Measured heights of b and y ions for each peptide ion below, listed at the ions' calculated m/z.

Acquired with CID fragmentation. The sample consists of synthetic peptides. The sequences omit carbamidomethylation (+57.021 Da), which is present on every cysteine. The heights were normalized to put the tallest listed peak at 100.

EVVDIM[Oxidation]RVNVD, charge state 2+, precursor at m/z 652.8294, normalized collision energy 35
229.118  4 = b2
233.113  10 = y2
301.666  1 = y5(2+)
328.187  4 = b3
347.156  8 = y3
375.184  3 = y6(2+)
430.221  3 = b7(2+)
431.726  1 = y7(2+)
443.214  6 = b4
446.225  4 = y4
489.240  6 = y8(2+)
536.776  42 = b9(2+)
538.774  17 = y9(2+)
556.298  11 = b5
586.311  100 = b10(2+)
588.308  18 = y10(2+)
602.326  24 = y5
703.333  10 = b6
749.361  12 = y6
859.434  7 = b7
862.445  6 = y7
958.503  35 = b8
977.472  11 = y8
1072.546  15 = b9
1076.541  8 = y9
1175.609  7 = y10

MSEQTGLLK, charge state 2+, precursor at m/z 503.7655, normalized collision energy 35
147.113  4 = y1
219.080  27 = b2
260.197  18 = y2
330.208  19 = y6(2+)
348.122  7 = b3
373.281  6 = y3
394.729  6 = y7(2+)
430.302  27 = y4
438.245  9 = y8(2+)
476.181  17 = b4
531.350  34 = y5
577.229  6 = b5
634.250  2 = b6
659.409  41 = y6
747.334  7 = b7
788.451  84 = y7
860.418  13 = b8
875.483  100 = y8

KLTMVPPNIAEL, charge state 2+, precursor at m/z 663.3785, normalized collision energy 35
261.145  1 = y2
332.182  2 = y3
445.266  1 = y4
474.274  2 = b4
497.791  2 = b9(2+)
533.310  5 = b10(2+)
573.343  100 = b5
597.831  22 = b11(2+)
753.414  100 = y7
852.483  2 = y8
881.491  2 = b8
994.575  5 = b9
1065.613  9 = b10

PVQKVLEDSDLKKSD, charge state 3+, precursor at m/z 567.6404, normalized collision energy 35
175.090  6 = y3(2+)
197.128  18 = b2
221.077  8 = y2
227.145  8 = b4(2+)
239.137  6 = y4(2+)
276.679  11 = b5(2+)
295.679  35 = y5(2+)
325.187  16 = b3
333.221  5 = b6(2+)
349.172  18 = y3
353.193  8 = y6(2+)
396.709  100 = y7(2+)
397.742  16 = b7(2+)
453.282  18 = b4
454.222  42 = y8(2+)
455.256  23 = b8(2+)
477.267  32 = y4
498.772  16 = b9(2+)
518.743  35 = y9(2+)
552.350  32 = b5
556.285  98 = b10(2+)
590.351  27 = y5
612.827  8 = b11(2+)
624.820  48 = y11(2+)
665.434  15 = b6
676.875  10 = b12(2+)
688.867  52 = y12(2+)
705.378  18 = y6
740.922  32 = b13(2+)
752.896  97 = y13(2+)
784.438  5 = b14(2+)
792.410  23 = y7
794.477  29 = b7
802.430  61 = y14(2+)
907.437  16 = y8
909.504  35 = b8
1036.479  6 = y9
1111.563  11 = b10
1149.563  5 = y10
1224.647  5 = b11
1248.632  3 = y11

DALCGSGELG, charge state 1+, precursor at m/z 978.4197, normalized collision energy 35
460.186  2 = b4
517.208  2 = b5
519.241  7 = y6
604.240  13 = b6
661.261  6 = b7
679.272  15 = y7
790.304  47 = b8
792.356  11 = y8
903.388  100 = b9

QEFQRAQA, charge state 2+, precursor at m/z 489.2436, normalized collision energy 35
218.114  6 = y2
258.108  9 = b2
289.151  5 = y3
345.172  2 = b5(2+)
360.693  4 = y6(2+)
380.690  20 = b6(2+)
405.177  6 = b3
425.214  7 = y7(2+)
444.720  100 = b7(2+)
445.252  68 = y4
533.235  2 = b4
573.310  9 = y5
689.337  3 = b5
720.379  17 = y6
760.374  8 = b6
849.421  3 = y7
888.432  9 = b7

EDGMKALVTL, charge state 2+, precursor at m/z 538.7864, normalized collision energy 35
233.150  35 = y2
245.077  5 = b2
302.098  3 = b3
316.639  5 = b6(2+)
332.218  7 = y3
373.181  1 = b7(2+)
416.752  19 = y8(2+)
433.139  3 = b4
445.302  3 = y4
473.239  100 = b9(2+)
474.265  30 = y9(2+)
516.339  19 = y5
561.234  1 = b5
644.434  4 = y6
745.355  4 = b7
775.475  1 = y7
832.496  11 = y8
844.423  16 = b8
945.471  15 = b9

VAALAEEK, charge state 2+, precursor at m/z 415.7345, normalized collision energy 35
147.113  4 = y1
171.113  29 = b2
276.155  6 = y2
555.314  4 = b6
660.356  100 = y6
684.356  6 = b7

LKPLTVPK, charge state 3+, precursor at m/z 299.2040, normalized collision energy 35
122.586  3 = y2(2+)
147.113  6 = y1
172.121  6 = y3(2+)
222.644  11 = y4(2+)
226.665  24 = b4(2+)
242.186  6 = b2
244.166  100 = y2
277.189  36 = b5(2+)
279.186  2 = y5(2+)
326.723  30 = b6(2+)
327.713  32 = y6(2+)
339.239  1 = b3
343.234  44 = y3
391.760  48 = y7(2+)
444.282  20 = y4
452.323  5 = b4
553.371  10 = b5

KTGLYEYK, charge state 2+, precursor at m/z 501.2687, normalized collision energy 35
230.150  2 = b2
310.176  88 = y2
439.219  2 = y3
602.282  8 = y4
692.361  76 = b6
772.388  39 = y6
855.425  24 = b7
873.435  100 = y7

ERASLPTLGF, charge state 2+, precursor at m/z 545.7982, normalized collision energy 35
166.086  13 = y1
223.108  41 = y2
286.151  2 = b2
336.192  14 = y3
357.188  1 = b3
378.206  1 = b7(2+)
434.748  25 = b8(2+)
437.239  3 = y4
444.220  5 = b4
463.259  93 = b9(2+)
534.292  100 = y5
557.304  97 = b5
647.376  4 = y6
654.357  4 = b6
755.405  28 = b7
805.445  3 = y8
868.489  78 = b8
925.510  33 = b9